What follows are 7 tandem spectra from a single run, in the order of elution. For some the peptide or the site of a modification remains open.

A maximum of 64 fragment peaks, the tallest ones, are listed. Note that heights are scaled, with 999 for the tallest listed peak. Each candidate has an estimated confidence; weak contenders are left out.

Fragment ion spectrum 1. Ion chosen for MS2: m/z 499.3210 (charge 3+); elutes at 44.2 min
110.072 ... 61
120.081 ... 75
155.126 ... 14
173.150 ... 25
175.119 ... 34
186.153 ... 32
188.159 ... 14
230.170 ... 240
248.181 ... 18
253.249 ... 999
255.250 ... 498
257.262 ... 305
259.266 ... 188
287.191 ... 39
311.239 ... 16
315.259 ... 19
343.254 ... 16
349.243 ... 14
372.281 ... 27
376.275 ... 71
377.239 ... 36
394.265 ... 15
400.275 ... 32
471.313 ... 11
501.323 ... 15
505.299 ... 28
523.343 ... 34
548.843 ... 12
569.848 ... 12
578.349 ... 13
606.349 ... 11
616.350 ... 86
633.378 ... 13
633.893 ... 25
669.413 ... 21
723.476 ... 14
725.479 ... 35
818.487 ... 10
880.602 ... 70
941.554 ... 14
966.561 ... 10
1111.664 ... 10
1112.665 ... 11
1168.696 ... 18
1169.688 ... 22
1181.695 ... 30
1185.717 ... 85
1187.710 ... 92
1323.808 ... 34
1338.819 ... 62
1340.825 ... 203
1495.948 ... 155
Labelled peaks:
  376.28 y1+
  523.34 y2+
  880.60 y3+
  548.84 y5++
  287.19 b1+
  400.28 b2+
  501.32 b3+
  616.35 b4+
  372.28 a2+
  1495.95 precursor+
  120.08 immonium F
  230.17 intact tag
Peptide: [+229.1629]-GLTDK[+229.1629]FK[+229.1629], 0.90
Matched intensity: 22%

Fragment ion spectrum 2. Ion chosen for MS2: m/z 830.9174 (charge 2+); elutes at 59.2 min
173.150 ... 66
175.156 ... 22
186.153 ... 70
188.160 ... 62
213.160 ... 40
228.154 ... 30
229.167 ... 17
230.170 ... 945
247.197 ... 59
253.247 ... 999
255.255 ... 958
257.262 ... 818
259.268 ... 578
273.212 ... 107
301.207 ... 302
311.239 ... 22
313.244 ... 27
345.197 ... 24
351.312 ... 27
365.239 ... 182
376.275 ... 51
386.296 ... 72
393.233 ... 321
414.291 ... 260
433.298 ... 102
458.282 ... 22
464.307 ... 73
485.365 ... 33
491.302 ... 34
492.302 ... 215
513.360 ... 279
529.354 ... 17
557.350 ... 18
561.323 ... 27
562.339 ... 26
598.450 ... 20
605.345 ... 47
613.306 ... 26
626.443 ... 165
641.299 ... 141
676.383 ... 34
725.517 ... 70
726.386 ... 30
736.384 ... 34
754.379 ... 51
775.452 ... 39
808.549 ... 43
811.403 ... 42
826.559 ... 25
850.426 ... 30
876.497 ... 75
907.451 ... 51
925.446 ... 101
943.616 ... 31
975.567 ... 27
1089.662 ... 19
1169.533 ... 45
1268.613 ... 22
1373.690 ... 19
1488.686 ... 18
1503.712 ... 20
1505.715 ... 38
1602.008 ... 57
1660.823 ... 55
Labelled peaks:
  491.30 y2+
  605.35 y3+
  736.38 y4+
  850.43 y5+
  907.45 y6+
  1169.53 y8+
  393.23 b1+
  492.30 b2+
  641.30 b3+
  754.38 b4+
  811.40 b5+
  925.45 b6+
  365.24 a1+
  464.31 a2+
  613.31 a3+
  726.39 a4+
  1660.82 precursor+
  230.17 intact tag
Peptide: [+229.1629]-YVC[+45.9877]LGNMNK[+229.1629]D, 0.90

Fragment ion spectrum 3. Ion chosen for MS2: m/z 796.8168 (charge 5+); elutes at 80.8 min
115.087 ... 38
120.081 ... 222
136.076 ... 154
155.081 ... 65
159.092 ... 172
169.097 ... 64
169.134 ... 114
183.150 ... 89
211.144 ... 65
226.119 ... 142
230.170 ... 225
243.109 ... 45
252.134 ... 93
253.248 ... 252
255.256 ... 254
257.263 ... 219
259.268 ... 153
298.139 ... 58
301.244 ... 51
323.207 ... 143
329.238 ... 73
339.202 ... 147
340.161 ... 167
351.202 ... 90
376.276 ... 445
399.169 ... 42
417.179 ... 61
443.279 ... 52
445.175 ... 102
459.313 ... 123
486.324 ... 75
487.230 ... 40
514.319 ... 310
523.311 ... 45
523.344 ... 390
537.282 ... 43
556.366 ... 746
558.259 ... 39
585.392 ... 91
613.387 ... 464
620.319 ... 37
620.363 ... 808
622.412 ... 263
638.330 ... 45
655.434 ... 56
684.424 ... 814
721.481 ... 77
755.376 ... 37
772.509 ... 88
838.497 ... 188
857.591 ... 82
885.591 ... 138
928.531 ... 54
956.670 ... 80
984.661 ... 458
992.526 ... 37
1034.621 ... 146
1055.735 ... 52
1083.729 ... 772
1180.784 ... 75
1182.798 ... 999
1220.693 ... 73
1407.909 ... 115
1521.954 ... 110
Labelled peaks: none made
Peptide: not identified

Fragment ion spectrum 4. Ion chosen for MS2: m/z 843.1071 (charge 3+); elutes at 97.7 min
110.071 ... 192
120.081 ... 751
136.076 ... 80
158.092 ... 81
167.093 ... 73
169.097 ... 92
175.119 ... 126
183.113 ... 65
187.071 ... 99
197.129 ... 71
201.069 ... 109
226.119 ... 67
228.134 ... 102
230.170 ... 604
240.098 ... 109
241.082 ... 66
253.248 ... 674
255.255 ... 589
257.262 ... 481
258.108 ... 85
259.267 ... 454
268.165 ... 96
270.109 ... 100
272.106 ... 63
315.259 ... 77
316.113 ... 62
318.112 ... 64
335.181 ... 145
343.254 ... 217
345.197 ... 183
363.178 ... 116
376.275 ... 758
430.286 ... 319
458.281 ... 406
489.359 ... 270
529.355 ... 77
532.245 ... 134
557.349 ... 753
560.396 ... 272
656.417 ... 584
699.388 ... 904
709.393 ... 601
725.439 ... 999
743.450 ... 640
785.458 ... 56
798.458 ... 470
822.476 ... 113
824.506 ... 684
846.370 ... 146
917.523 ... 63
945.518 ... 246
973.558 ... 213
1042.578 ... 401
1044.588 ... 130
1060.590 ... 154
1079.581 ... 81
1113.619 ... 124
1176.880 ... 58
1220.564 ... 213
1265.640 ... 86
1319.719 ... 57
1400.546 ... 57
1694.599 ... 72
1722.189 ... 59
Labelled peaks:
  376.28 y1+
  489.36 y2+
  560.40 y3+
  709.39 y4+
  822.48 y5+
  1079.58 y7+
  1265.64 y9+
  345.20 b1+
  458.28 b2+
  557.35 b3+
  656.42 b4+
  743.45 b5+
  973.56 b7+
  1060.59 b8+
  725.44 b5-H2O+
  824.51 b6-H2O+
  1042.58 b8-H2O+
  1113.62 b9-H2O+
  430.29 a2+
  529.36 a3+
  187.07 GE internal
  240.10 EQ-H2O internal
  258.11 EQ internal
  316.11 GEE internal
  318.11 MGE internal
  230.17 intact tag
Peptide: [+229.1629]-DLVVSVMSAMGEEQIC[+45.9877]ALK[+229.1629], 0.90

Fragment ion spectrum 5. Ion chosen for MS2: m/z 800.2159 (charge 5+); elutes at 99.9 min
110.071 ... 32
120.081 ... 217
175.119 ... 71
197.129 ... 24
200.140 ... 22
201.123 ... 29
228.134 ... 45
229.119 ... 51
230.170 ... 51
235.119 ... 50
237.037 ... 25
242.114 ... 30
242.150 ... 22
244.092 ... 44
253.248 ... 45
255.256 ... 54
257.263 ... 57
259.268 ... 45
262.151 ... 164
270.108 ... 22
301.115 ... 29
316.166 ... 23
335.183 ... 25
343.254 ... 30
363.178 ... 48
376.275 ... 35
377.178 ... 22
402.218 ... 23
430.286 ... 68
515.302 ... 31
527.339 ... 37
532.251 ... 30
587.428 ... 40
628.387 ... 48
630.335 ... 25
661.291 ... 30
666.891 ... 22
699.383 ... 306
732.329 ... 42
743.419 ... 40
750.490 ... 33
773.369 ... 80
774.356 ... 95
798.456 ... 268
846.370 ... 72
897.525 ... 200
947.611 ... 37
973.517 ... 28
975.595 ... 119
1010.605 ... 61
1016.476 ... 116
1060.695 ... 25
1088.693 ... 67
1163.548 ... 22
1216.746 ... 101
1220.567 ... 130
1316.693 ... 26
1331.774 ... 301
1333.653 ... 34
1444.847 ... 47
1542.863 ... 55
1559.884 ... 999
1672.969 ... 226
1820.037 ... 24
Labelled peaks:
  175.12 y1+
  262.15 y2+
  773.37 y6+
  1333.65 y23++
  587.43 b1+
  750.49 b2+
  975.60 b4+
  1088.69 b5+
  1216.75 b6+
  1331.77 b7+
  1444.85 b8+
  1559.88 b9+
  1672.97 b10+
  1820.04 b11+
  1542.86 b9-NH3+
  947.61 a4+
  1060.70 a5+
  200.14 IN-CO internal
  201.12 DL-CO internal
  228.13 IN internal
  229.12 DL internal
  235.12 PH internal
  237.04 SC[+45.9877] internal
  242.15 QL internal
  244.09 QD internal
  301.12 NEG internal
  316.17 ALM internal
  110.07 immonium H
  120.08 immonium F
  230.17 intact tag
Peptide: [+229.1629]-K[+229.1629]YPQLQDLDLFVSC[+45.9877]VEINEGALMLPHYNSR, 0.90

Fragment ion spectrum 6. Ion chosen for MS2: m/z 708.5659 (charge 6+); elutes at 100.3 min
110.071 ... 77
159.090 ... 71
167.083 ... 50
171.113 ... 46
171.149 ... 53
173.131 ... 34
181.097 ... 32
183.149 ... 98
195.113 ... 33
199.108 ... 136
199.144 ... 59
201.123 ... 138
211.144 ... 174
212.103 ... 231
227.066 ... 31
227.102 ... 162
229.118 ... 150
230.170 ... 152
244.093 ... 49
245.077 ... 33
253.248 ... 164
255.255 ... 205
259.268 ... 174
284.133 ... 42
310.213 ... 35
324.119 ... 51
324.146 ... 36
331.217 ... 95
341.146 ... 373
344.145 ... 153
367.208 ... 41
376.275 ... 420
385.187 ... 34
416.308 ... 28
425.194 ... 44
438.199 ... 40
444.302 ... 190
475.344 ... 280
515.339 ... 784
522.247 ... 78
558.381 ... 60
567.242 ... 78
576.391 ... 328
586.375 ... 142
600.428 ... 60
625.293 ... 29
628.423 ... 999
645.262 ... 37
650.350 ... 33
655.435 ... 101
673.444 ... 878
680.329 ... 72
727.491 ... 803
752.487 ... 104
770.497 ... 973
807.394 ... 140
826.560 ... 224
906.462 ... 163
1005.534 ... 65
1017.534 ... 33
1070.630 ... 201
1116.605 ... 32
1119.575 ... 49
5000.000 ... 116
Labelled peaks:
  376.28 y1+
  475.34 y2+
  576.39 y3+
  673.44 y4+
  770.50 y5+
  331.22 b1+
  444.30 b2+
  515.34 b3+
  628.42 b4+
  727.49 b5+
  826.56 b6+
  1070.63 b8+
  558.38 y3-H2O+
  655.44 y4-H2O+
  752.49 y5-H2O+
  416.31 a2+
  600.43 a4+
  171.11 PT-CO internal
  171.15 VV-CO internal
  181.10 PT-H2O internal
  183.15 PL-CO internal
  195.11 PP internal
  199.11 PT internal
  199.14 VV internal
  201.12 TV internal
  211.14 PL internal
  212.10 PN internal
  227.07 ED-H2O internal
  227.10 PE internal
  229.12 VE internal
  244.09 NE internal
  245.08 ED internal
  310.21 PLV internal
  324.15 HW internal
  341.15 EPN internal
  344.15 VED internal
  385.19 PWT internal
  425.19 WTH internal
  438.20 PEPN internal
  522.25 PWTH internal
  567.24 PEPNE internal
  650.35 PNEPLV internal
  807.39 PWTHWV internal
  110.07 immonium H
  159.09 immonium W
  230.17 intact tag
Peptide: [+229.1629]-TLAIVVEDIDAPEPNEPLVPWTHWVVVNIPPTVK[+229.1629], 0.90
Matched intensity: 86%

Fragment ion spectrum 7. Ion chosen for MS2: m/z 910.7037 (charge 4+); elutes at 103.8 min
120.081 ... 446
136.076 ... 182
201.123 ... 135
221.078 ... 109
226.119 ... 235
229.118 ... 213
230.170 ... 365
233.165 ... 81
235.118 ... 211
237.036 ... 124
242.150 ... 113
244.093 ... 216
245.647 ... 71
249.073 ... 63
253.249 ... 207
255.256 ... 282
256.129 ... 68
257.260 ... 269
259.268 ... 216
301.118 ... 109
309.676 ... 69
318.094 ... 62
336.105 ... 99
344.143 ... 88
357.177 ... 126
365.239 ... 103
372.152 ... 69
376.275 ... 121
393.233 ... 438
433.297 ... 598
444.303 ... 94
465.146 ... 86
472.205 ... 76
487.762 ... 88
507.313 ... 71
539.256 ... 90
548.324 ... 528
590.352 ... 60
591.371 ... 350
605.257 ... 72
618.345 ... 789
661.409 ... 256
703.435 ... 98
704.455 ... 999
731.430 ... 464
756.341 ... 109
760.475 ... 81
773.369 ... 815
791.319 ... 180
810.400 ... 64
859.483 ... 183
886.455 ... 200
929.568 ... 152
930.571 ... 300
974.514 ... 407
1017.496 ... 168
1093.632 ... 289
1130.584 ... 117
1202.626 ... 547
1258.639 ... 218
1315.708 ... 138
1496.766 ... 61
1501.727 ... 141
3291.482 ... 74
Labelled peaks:
  539.26 y4+
  773.37 y6+
  886.46 y7+
  1017.50 y8+
  1130.58 y9+
  1258.64 y11+
  1501.73 y13+
  393.23 b1+
  618.35 b3+
  731.43 b4+
  859.48 b5+
  974.51 b6+
  1202.63 b8+
  1315.71 b9+
  756.34 y6-NH3+
  365.24 a1+
  590.35 a3+
  703.44 a4+
  201.12 DL-CO internal
  221.08 C[+45.9877]V-CO internal
  226.12 PQ internal
  229.12 DL internal
  235.12 PH internal
  237.04 SC[+45.9877] internal
  242.15 QL internal
  244.09 QD internal
  249.07 C[+45.9877]V internal
  318.09 VSC[+45.9877]-H2O internal
  336.11 VSC[+45.9877] internal
  344.14 DLD internal
  357.18 LQD internal
  372.15 NEGA internal
  465.15 SC[+45.9877]VE internal
  472.21 QDLD internal
  120.08 immonium F
  136.08 immonium Y
  230.17 intact tag
Peptide: [+229.1629]-YPQLQDLDLFVSC[+45.9877]VEINEGALMLPHYNSR, 0.90

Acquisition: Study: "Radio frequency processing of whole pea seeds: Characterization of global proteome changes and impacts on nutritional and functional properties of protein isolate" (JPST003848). Sample species: Lathyrus oleraceus subsp. oleraceus. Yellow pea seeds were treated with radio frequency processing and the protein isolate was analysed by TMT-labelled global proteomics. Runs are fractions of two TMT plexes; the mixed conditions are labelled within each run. Sample details: material: seed protein isolate. The peptides result from digestion with trypsin. Instrument used: Q Exactive.